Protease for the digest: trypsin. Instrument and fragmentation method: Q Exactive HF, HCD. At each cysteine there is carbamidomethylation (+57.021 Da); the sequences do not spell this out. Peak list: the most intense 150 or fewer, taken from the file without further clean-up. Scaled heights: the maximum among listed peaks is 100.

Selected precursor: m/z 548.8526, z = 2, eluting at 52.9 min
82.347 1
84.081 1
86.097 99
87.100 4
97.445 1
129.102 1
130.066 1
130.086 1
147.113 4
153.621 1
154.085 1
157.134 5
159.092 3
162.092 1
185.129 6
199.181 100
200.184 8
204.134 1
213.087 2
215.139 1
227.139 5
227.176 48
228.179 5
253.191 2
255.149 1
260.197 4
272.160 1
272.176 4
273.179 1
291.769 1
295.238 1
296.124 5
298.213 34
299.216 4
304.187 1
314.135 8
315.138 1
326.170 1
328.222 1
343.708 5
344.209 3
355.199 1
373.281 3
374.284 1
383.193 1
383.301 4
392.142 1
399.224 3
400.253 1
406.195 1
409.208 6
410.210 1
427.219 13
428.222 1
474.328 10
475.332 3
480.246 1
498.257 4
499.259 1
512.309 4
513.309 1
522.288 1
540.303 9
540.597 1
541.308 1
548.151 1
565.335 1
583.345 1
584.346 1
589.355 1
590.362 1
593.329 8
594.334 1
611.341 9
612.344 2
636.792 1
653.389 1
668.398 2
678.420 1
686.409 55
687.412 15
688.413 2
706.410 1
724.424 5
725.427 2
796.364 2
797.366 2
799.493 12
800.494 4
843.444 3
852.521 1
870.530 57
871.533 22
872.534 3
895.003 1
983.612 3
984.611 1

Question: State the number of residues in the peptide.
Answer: Residue count: 10.

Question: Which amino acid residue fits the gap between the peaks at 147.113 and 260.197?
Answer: The residue matching the gap of 113.084 is leucine or isoleucine (L/I), residue mass 113.084.

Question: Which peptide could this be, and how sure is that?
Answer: LIALPDTLIK
Posterior probability: 99%

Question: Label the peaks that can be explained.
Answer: y1+ 147.11, y2+ 260.20, y3+ 373.28, y4+ 474.33, y5+ 589.36, y6+ 686.41, y6++ 343.71, y7+ 799.49, y7++ 400.25, y8+ 870.53, y9+ 983.61, b2+ 227.18, b3+ 298.21, b7+ 724.42, y1-H2O+ 129.10, y1-NH3+ 130.09, y6-H2O+ 668.40, y8-H2O+ 852.52, b7-H2O+ 706.41, a2+ 199.18, IA-CO internal 157.13, IA internal 185.13, PD internal 213.09, TL internal 215.14, PDT-H2O internal 296.12, PDT internal 314.14, LPD internal 326.17, TLI internal 328.22, LPDT internal 427.22, PDTLI internal 540.30, immonium K-NH3 84.08, immonium L/I 86.10, immonium L/I isotope 87.10, a2+ isotope 200.18, b2+ isotope 228.18, b3+ isotope 299.22, PDT internal isotope 315.14, y6++ isotope 344.21, y3+ isotope 374.28, LPDT internal isotope 428.22, y4+ isotope 475.33, PDTLI internal isotope 541.31, y5+ isotope 590.36, y6+ isotope 687.41, y6+ 2nd isotope 688.41, b7+ isotope 725.43, y7+ isotope 800.49, y8+ isotope 871.53, y8+ 2nd isotope 872.53, y9+ isotope 984.61